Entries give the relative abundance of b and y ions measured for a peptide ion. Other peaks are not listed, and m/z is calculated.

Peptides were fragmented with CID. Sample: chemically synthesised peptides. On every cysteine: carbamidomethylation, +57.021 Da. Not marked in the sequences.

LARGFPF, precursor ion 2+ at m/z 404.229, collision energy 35
185.128[20] b2
263.139[869] y2
273.163[20] b5 2+
321.690[949] b6 2+
341.230[30] b3
347.687[30] y6 2+
398.251[20] b4
545.319[999] b5
623.330[60] y5
694.367[30] y6

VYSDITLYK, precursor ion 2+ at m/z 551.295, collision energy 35
263.139[200] b2
310.176[20] y2
350.171[30] b3
423.260[10] y3
465.198[20] b4
501.761[20] y8 2+
524.308[190] y4
578.282[20] b5
637.392[30] y5
752.419[60] y6
792.414[10] b7
839.451[999] y7
955.477[20] b8
1002.514[70] y8

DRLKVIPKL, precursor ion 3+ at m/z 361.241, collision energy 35
130.602[20] y2 2+
132.102[120] y1
235.670[50] y4 2+
257.161[40] b4 2+
260.197[110] y2
272.135[110] b2
285.205[70] y5 2+
306.695[320] b5 2+
349.252[999] y6 2+
363.237[20] b6 2+
385.219[130] b3
411.763[80] b7 2+
470.334[270] y4
475.811[699] b8 2+
513.314[509] b4
569.402[100] y5
612.383[80] b5
697.497[10] y6
725.467[180] b6

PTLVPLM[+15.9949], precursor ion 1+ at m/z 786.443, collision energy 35
279.137[40] y2
312.192[50] b3
376.190[999] y3
411.260[100] b4
475.258[60] y4
508.313[20] b5
588.343[20] y5
621.397[160] b6

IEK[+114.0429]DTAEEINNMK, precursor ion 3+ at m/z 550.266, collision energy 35
243.134[240] b2
253.623[30] y4 2+
278.153[110] y2
300.653[40] b4 2+
310.165[70] y5 2+
351.177[40] b5 2+
374.687[90] y6 2+
386.695[260] b6 2+
392.196[90] y3
439.208[170] y7 2+
451.217[270] b7 2+
474.726[80] y8 2+
485.272[140] b3
506.239[899] y4
515.738[529] b8 2+
525.250[579] y9 2+
572.280[190] b9 2+
582.764[50] y10 2+
600.299[90] b4
619.323[559] y5
629.302[100] b10 2+
686.323[330] b11 2+
701.346[180] b5
703.833[999] y11 2+
748.366[420] y6
751.843[150] b12 2+
768.354[300] y12 2+
772.384[370] b6
877.408[200] y7
901.426[130] b7
1030.469[80] b8

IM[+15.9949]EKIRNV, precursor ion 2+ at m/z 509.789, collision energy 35
232.129[40] y2
251.161[10] y4 2+
261.127[150] b2
315.208[20] y5 2+
379.730[80] y6 2+
388.230[420] y3
390.169[170] b3
394.228[130] b6 2+
451.250[370] b7 2+
453.247[659] y7 2+
501.314[989] y4
518.264[60] b4
629.409[370] y5
631.348[130] b5
758.452[999] y6
787.449[60] b6
905.487[20] y7

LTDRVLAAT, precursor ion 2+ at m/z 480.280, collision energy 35
191.103[120] y2
215.139[30] b2
262.140[80] y3
330.166[10] b3
373.214[10] y7 2+
375.224[40] y4
385.232[80] b7 2+
420.751[999] b8 2+
423.738[30] y8 2+
474.292[40] y5
486.267[20] b4
585.336[100] b5
630.393[30] y6
698.420[579] b6
745.420[110] y7
769.457[539] b7
840.494[679] b8
846.468[20] y8

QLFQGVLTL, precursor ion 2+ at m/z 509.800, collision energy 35
233.150[90] y2
242.150[20] b2
346.234[529] y3
389.218[20] b3
445.302[100] y4
502.324[40] y5
517.277[20] b4
630.382[30] y6
673.367[999] b6
777.451[30] y7
786.451[140] b7
887.499[90] b8